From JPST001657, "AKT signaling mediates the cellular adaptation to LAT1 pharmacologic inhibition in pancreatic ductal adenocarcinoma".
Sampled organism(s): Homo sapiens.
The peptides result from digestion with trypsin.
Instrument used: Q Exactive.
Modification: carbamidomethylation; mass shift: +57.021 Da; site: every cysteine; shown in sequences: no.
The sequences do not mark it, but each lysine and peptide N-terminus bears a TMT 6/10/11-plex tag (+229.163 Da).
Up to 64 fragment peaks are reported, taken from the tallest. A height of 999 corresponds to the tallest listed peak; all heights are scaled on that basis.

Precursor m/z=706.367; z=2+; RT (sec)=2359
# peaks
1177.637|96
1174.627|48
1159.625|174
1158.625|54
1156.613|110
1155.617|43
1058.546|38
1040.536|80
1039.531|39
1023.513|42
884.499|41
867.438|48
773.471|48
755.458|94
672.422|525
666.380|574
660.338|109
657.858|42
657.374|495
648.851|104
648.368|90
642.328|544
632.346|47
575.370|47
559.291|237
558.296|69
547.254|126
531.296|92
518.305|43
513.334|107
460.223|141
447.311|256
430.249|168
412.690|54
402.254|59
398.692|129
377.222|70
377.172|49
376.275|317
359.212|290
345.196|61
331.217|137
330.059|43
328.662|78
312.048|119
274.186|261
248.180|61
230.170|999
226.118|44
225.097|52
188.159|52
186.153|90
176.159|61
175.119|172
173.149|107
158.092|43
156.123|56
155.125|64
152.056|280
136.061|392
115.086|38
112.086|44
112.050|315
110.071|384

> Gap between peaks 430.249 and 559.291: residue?
Here the gap is 129.042, a match for glutamate (E) with its residue mass of 129.043.

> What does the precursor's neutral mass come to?
1410.719 Da, obtained as 2 × (m/z − 1.00728).

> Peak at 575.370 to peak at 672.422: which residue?
The gap amounts to 97.052; the matching residue is proline (P) at residue mass 97.053.

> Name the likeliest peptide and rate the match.
EAET(+79.97)PQAK
Certainty: 99%

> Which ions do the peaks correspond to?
[(230.170, "tag ion"), (642.328, "b4-H3PO4"), (672.422, "y4"), (657.374, "parent-H3PO4²⁺"), (376.275, "y1"), (359.212, "b1"), (447.311, "y2"), (559.291, "b3"), (430.249, "b2"), (331.217, "a1"), (755.458, "y5-H3PO4"), (531.296, "a3"), (402.254, "a2"), (867.438, "b6-H3PO4"), (575.370, "y3"), (884.499, "y6-H3PO4")]

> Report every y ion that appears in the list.
y1, y2, y3 and y4.

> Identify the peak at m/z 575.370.
The signal at m/z 575.370 is annotated y3: the last 3 residues (QAK), charge 1+.

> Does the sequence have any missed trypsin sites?
The peptide contains none.